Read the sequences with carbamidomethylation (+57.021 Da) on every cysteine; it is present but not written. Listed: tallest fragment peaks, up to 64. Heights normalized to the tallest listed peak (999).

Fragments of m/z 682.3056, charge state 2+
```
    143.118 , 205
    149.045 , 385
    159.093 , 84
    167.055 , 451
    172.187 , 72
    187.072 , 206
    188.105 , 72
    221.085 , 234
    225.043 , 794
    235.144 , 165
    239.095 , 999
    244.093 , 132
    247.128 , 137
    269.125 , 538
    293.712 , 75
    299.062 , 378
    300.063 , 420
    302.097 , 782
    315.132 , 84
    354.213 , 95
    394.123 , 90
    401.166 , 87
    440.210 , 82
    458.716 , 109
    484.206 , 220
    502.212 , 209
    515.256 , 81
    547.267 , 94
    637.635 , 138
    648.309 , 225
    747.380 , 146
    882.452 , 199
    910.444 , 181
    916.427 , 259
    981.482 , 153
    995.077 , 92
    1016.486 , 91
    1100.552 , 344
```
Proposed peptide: DADVTIMNEAGLD
Certainty: 0.85
Chemical formula: C55H90N14O24S
Precursor mass error: -0.5 ppm
Bond coverage: 5 of 12
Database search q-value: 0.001
Termini: one end was not made by the enzyme
Peak identities: y_2 at 247.128, b_2 at 187.072, b_3 at 302.097, b_4 at 401.166, b_5 at 502.212, b_5-H2O at 484.206

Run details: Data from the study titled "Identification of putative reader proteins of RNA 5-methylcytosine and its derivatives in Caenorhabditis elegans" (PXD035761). Organism of origin: Caenorhabditis elegans. Whole-worm lysate pulldown with biotinylated modified RNA baits; TCEP reduction, iodoacetamide alkylation, Lys-C/trypsin digestion, C18 desalting; nano RP-LC (50 cm EASY-Spray C18, 4 h gradient) on Q Exactive, DDA top-15 HCD; MaxQuant, iBAQ. The protease here was trypsin. Mass spectrometer: Q Exactive. Where isotope peaks gave a fragment's charge, it was converted to its singly charged m/z.